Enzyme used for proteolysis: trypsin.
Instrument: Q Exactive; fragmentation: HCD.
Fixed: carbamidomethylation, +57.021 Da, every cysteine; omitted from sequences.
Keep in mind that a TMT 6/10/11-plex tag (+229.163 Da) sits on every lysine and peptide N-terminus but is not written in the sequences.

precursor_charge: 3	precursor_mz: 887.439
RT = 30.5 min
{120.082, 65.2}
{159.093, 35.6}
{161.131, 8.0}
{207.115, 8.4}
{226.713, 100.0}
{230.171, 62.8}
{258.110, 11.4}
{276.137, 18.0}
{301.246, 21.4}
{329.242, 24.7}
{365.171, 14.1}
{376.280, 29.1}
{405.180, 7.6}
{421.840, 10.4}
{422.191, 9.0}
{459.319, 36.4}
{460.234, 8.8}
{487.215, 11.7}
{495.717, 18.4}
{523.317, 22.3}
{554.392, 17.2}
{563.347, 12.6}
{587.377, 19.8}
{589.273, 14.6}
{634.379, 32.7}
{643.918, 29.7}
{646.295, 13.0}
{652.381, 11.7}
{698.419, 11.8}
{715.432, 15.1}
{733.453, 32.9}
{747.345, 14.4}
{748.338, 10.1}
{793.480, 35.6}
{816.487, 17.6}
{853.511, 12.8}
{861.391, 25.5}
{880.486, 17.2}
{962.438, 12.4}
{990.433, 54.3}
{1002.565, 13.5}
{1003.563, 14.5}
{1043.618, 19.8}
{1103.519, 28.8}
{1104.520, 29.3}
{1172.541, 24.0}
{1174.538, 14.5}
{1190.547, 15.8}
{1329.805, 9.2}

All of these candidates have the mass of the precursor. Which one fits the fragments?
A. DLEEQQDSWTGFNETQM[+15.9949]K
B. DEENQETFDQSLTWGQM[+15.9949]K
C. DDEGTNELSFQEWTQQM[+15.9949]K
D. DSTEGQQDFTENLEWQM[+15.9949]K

Choice C, DDEGTNELSFQEWTQQM[+15.9949]K. Matched b and y ions by option: 3 for A, 2 for B, 11 for C and 2 for D.

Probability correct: 0.99
Fragment annotation: immonium F = 120.082; immonium W = 159.093; cleaved tag = 230.171; y(1) = 376.280; int. FQE = 405.180; y(2)-64 = 459.319; b(2) = 460.234; y(2) = 523.317; y(3)-64 = 587.377; b(3) = 589.273; b(4) = 646.295; y(4)-64 = 715.432; b(5) = 747.345; b(5) M+1 = 748.338; y(5)-64 = 816.487; b(6) = 861.391; y(5) = 880.486; a(7) = 962.438; b(7) = 990.433; y(6)-64 = 1002.565; y(6)-64 M+1 = 1003.563; b(8) = 1103.519; b(8) M+1 = 1104.520; b(9)-18 = 1172.541; b(9) = 1190.547